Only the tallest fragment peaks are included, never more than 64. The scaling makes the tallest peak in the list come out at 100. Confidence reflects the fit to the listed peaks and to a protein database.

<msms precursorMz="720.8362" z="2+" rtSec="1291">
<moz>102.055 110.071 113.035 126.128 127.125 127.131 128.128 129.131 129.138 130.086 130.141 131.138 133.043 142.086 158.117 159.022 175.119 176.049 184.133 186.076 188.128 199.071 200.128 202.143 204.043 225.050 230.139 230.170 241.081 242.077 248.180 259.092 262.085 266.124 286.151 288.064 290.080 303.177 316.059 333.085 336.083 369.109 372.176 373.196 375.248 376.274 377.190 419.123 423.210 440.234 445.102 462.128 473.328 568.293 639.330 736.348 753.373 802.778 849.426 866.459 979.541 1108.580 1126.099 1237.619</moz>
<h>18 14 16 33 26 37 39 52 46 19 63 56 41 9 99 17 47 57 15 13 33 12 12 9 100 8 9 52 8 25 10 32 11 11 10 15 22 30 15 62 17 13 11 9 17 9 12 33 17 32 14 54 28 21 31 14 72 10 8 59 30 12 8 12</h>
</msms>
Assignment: (carb)-C(cam)EELLNAQHQR (0.99)
Mods: carbamylation on the N-terminus and carbamidomethylation on C1
Molecular formula: C57H93N21O21S
Theoretical neutral mass: 1439.6576 Da
Precursor error: +0.2 ppm
Intensity explained: 44%
Bonds covered: 10 of 10
Protein's organism: Homo sapiens
What each peak is: imm E (102.06), imm H (110.07), imm C(cam) (133.04), y1 (175.12), a1 (176.05), b1 (204.04), y2-NH3 (286.15), y2 (303.18), b2 (333.09), EEL internal (372.18), y6²⁺ (377.19), y3-NH3 (423.21), y3 (440.23), b3 (462.13), y4 (568.29), y5 (639.33), y6-NH3 (736.35), y6 (753.37), y7-NH3 (849.43), y7 (866.46), y8 (979.54), y9 (1108.58), y10 (1237.62)

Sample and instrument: The sample comes from Homo sapiens. The digesting enzyme was trypsin. Fragmented by HCD.